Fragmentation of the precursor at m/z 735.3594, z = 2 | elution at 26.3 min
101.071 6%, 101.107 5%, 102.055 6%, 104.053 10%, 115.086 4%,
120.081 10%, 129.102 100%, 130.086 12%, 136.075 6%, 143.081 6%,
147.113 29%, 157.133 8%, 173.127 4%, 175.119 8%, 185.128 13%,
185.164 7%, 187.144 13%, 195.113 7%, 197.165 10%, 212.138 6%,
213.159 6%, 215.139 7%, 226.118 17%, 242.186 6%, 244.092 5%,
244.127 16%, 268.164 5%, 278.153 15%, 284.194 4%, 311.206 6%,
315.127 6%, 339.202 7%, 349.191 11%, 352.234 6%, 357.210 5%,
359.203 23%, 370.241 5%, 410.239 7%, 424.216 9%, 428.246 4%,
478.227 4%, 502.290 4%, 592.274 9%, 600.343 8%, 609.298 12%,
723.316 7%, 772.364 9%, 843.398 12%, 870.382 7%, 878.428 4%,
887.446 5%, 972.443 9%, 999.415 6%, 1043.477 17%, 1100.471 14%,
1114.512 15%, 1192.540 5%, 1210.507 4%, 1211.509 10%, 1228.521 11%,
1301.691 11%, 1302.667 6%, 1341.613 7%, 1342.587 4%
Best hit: KIQTEFMNEAMK (prob. 0.99)
Mods: none; Elemental formula: C63H104N16O20S2; Calculated mass: 1468.7054 Da; Error: -0.8 ppm; Matched intensity: 50%; Bond coverage: 11 of 11
Peaks accounted for: y(1)-H2O = 129.10; y(1) = 147.11; y(2) = 278.15; y(9) = 1100.47; y(1)-NH3 = 130.09; y(10) = 1228.52; y(3) = 349.19; imm. M = 104.05; imm. F = 120.08; y(10)-NH3 = 1211.51; y(5) = 592.27; b(5) = 600.34; y(7) = 870.38; y(6) = 723.32; y(11) = 1341.61; b(2) = 242.19; b(3)-H2O = 352.23; int. NEA = 315.13; imm. Q = 101.07; imm. E = 102.06; y(8) = 999.42; a(1) = 101.11; b(3) = 370.24; b(7) = 878.43; y(10)-H2O = 1210.51; y(4) = 478.23
Apparently also in the isolation window: AATLAAEAYGQGGYK (2+, m/z 735.86): b(2) = 143.08; b(3) = 244.13; b(4) = 357.21; y(4) = 424.22; b(5) = 428.25; y(6) = 609.30; y(7) = 772.36; y(8) = 843.40; y(9) = 972.44; y(10) = 1043.48; y(11) = 1114.51

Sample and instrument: Sample: Prorocentrum donghaiense. Metaproteomic comparison of field-collected cells of the bloom-forming marine dinoflagellate Prorocentrum donghaiense at non-bloom, mid-bloom and late-bloom stages, asking how high biomass growth is sustained under low CO2 and inorganic nutrients. The deposited runs appear to be high-pH fractions of peptide samples. Sample conditions: material: cells (field phytoplankton); setting: coastal sea, dinoflagellate bloom area; extract: tryptic peptides, high-pH reversed-phase fraction. Proteolysis was carried out with trypsin. Instrument = Q Exactive HF; fragmentation = HCD.